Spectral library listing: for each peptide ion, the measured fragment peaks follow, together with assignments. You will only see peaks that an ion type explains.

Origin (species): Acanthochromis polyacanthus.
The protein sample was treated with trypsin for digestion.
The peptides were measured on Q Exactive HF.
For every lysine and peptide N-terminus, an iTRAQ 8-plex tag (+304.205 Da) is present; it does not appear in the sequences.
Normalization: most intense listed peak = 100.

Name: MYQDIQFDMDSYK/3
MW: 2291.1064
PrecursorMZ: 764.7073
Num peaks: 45
101.071 18 immonium Q
104.053 16 immonium M
136.076 32 immonium Y
201.124 15 internal-DI-CO
203.066 5 internal-DS
219.080 10 internal-DM-CO
229.118 6 internal-DI
235.107 5 internal-FD-CO
242.149 7 internal-IQ
244.093 12 internal-QD
247.074 10 internal-DM
248.138 4 internal-QF-CO
263.102 13 internal-FD
276.133 3 internal-QF
292.129 7 internal-YQ
305.210 20 cleaved tag
316.095 3 internal-MDS-H2O
334.106 3 internal-MDS
357.176 3 internal-QDI
362.099 4 internal-DMD
391.162 9 internal-QFD
407.155 14 internal-YQD
408.254 7 a1
436.250 62 b1
451.315 64 y1
509.170 4 internal-FDMD
571.319 7 a2
599.313 26 b2
614.379 24 y2
683.399 1 y3-H2O
699.380 2 a3
701.410 33 y3
727.373 19 b3
798.422 3 y4-H2O
816.440 23 y4
825.366 3 b4-NH3
842.399 100 b4
927.491 4 a5
947.474 11 y5
955.484 29 b5
1055.548 3 a6
1062.505 9 y6
1083.541 20 b6
1209.574 7 y7
1345.645 7 b8
Reliability: 99%

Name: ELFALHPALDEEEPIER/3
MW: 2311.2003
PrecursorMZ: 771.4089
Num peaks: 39
102.055 1 immonium E
110.072 100 immonium H
141.103 17 internal-PA-CO
169.097 18 internal-PA
175.119 23 y1
183.149 4 internal-PI-CO
211.144 2 internal-PI
223.155 1 internal-LH-CO
229.119 1 internal-LD
235.119 4 internal-HP
251.149 1 internal-LH
282.181 3 internal-PAL
304.163 1 y2
305.210 7 cleaved tag
340.187 1 internal-EPI
397.209 6 internal-PALD
406.256 1 a1
434.254 16 b1
497.271 3 y4-NH3
508.300 1 b6^2
514.299 16 y4
519.340 1 a2
547.337 11 b2
643.342 6 y5
666.403 3 a3
694.406 15 b3
737.450 2 a4
765.443 37 b4
850.526 4 a5
878.527 29 b5
883.425 1 y15^2
901.424 11 y7
987.590 2 a6
1015.581 3 b6
1016.447 10 y8
1129.531 11 y9
1200.572 7 y10
1297.627 29 y11
1434.682 1 y12
Reliability: 99%

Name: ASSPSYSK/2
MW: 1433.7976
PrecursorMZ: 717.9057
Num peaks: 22
136.076 12 immonium Y
305.210 43 cleaved tag
348.253 11 a1
376.247 100 b1
434.253 14 y5-H2O^2
435.281 5 a2
445.271 13 b2-H2O
451.317 38 y1
463.280 31 b2
522.320 12 a3
532.300 26 b3-H2O
538.350 27 y2
550.311 39 b3
734.397 9 b5
788.448 5 y4
879.448 4 b6-H2O
885.496 41 y5
897.457 15 b6
966.483 3 b7-H2O
972.537 15 y6
984.487 10 b7
1059.558 23 y7
Reliability: 99%

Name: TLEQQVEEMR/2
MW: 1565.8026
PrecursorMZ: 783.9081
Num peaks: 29
102.056 9 immonium E
104.053 8 immonium M
112.087 12 immonium R-NH3
158.093 21 y1-NH3
175.119 100 y1
289.133 10 y2-NH3
305.211 33 cleaved tag
306.159 79 y2
406.258 37 b1
435.201 21 y3
501.332 7 b2-H2O
519.341 19 b2
564.242 11 y4
620.391 6 a3
648.384 27 b3
663.313 13 y5
774.897 11 precursor-H2O^2
775.390 15 precursor-NH3^2
776.450 15 b4
791.368 10 y6
902.412 8 y7-NH3
904.506 17 b5
919.428 28 y7
1003.562 7 b6
1048.477 32 y8
1132.604 8 b7
1161.557 37 y9
1244.614 8 b8-NH3
1261.664 25 b8
Reliability: 99%

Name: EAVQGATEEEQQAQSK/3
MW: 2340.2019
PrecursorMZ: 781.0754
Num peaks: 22
101.071 51 immonium Q
102.055 55 immonium E
257.124 26 internal-QGA
305.210 68 cleaved tag
328.161 9 internal-QQA
434.253 68 b1
451.315 69 y1
505.289 59 b2
538.349 100 y2
604.358 78 b3
648.395 14 y3-H2O
649.378 38 y3-NH3
666.403 32 y3
732.416 79 b4
737.442 67 y4
789.435 32 b5
848.477 15 y5-NH3
860.481 59 b6
961.519 35 b7
976.536 9 y6-NH3
1090.554 25 b8
1348.646 15 b10
Reliability: 99%